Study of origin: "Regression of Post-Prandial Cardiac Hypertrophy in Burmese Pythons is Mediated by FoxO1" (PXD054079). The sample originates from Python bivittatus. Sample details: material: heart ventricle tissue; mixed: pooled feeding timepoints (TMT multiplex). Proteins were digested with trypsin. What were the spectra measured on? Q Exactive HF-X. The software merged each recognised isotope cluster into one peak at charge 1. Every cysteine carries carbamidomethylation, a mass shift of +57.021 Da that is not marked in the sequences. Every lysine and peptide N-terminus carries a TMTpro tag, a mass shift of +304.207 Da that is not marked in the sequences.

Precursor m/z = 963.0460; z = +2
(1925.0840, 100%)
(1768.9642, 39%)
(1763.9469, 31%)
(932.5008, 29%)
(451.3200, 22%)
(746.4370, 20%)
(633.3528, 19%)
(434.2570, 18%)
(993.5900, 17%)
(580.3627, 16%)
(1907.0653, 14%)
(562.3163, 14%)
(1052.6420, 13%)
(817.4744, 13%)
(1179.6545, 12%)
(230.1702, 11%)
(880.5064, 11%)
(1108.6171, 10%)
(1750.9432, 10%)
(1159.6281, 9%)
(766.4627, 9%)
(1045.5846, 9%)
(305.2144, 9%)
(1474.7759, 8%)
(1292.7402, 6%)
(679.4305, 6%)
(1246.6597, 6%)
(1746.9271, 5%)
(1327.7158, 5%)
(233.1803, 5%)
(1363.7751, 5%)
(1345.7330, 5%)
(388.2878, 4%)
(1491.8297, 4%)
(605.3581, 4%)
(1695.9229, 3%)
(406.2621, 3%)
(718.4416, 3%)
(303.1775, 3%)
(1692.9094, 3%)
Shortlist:
- EQALADLNSVEK | 99%
PTMs: only the fixed ones
Formula: C71[13C]14H143N17[15N]4O28
Theoretical neutral mass: 1924.0763 Da
Share of listed intensity explained: 73%
Cleavages seen: 11 of 11
Source protein: Transforming acidic coiled-coil-containing protein 2 isoform X1 (TACC2, A0A9F5MS03)
Protein's organism: Python bivittatus
Precursor neutral mass: 1924.077 Da
Residues whose order the peaks leave open: none
Annotated peaks:
m/z 305.2144: cleaved tag
m/z 406.2621: a1
m/z 434.2570: b1
m/z 451.3200: y1
m/z 562.3163: b2
m/z 580.3627: y2
m/z 605.3581: a3
m/z 633.3528: b3
m/z 679.4305: y3
m/z 718.4416: a4
m/z 746.4370: b4
m/z 766.4627: y4
m/z 817.4744: b5
m/z 880.5064: y5
m/z 932.5008: b6
m/z 993.5900: y6
m/z 1045.5846: b7
m/z 1108.6171: y7
m/z 1159.6281: b8
m/z 1179.6545: y8
m/z 1246.6597: b9
m/z 1292.7402: y9
m/z 1327.7158: b10-H2O
m/z 1345.7330: b10
m/z 1363.7751: y10
m/z 1474.7759: b11
m/z 1491.8297: y11
m/z 1925.0840: precursor